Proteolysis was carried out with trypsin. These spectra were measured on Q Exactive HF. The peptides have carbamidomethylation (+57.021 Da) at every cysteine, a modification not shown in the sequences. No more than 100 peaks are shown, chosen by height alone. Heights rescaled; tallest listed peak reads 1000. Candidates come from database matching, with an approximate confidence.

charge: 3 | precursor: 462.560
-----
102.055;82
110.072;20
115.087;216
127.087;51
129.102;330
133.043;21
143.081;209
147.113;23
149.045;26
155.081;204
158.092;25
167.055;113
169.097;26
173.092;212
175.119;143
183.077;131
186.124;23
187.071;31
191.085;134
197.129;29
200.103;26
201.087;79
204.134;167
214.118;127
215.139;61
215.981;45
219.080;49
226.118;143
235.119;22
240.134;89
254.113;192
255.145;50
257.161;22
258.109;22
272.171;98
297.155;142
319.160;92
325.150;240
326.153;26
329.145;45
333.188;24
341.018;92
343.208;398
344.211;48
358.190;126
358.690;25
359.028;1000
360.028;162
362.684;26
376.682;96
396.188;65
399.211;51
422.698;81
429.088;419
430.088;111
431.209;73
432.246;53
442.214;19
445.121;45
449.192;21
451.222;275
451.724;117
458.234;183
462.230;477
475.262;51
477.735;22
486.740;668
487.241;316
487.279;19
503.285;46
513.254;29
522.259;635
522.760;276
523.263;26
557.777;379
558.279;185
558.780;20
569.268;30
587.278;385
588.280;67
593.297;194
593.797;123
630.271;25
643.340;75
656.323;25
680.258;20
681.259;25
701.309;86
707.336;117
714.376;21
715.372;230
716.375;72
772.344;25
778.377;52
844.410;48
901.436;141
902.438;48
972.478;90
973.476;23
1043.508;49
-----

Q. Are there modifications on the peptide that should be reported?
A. No modification to report.

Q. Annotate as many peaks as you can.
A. 175.119 (y1 +R); 272.171 (y2 +P); 343.208 (y3 +A); 458.234 (y4 +D); 587.278 (y5 +E); 715.372 (y6 +K); 358.190 (y6++); 844.410 (y7 +E); 901.436 (y8 +G); 451.222 (y8++); 972.478 (y9 +A); 486.740 (y9++); 1043.508 (y10 +A); 522.259 (y10++); 557.777 (y11++ +A); 593.297 (y12++ +A); 201.087 (b2 +EA); 158.092 (y1-NH3); 255.145 (y2-NH3); 569.268 (y5-H2O); 442.214 (y8-H2O++); 477.735 (y9-H2O++); 513.254 (y10-H2O++); 183.077 (b2-H2O); 254.113 (b3-H2O); 325.150 (b4-H2O); 396.188 (b5-H2O); 102.055 (a1); 173.092 (a2); 115.087 (internal-AA-CO); 143.081 (internal-AA); 169.097 (internal-AP); 187.071 (internal-GE); 200.103 (internal-AAG); 214.118 (internal-AAA); 258.109 (internal-AGE); 329.145 (internal-AAGE); 326.153 (b4-H2O isotope); 344.211 (y3 isotope); 358.690 (y6++ isotope); 451.724 (y8++ isotope); 487.241 (y9++ isotope); 522.760 (y10++ isotope); 523.263 (y10++ 2nd isotope); 558.279 (y11++ isotope); 558.780 (y11++ 2nd isotope); 588.280 (y5 isotope); 593.797 (y12++ isotope); 716.375 (y6 isotope); 902.438 (y8 isotope); 973.476 (y9 isotope)

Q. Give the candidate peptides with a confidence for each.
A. EAAAAAGEKEDAPR - 99%
Apparently also in the isolation window: M[Oxidation]AGM[Oxidation]AIDGK, 2+, precursor 463.21. Ions: 147.113 (y1); 204.134 (y2); 219.080 (b2); 319.160 (y3); 432.246 (y4); 503.285 (y5); 707.336 (y7); 778.377 (y8)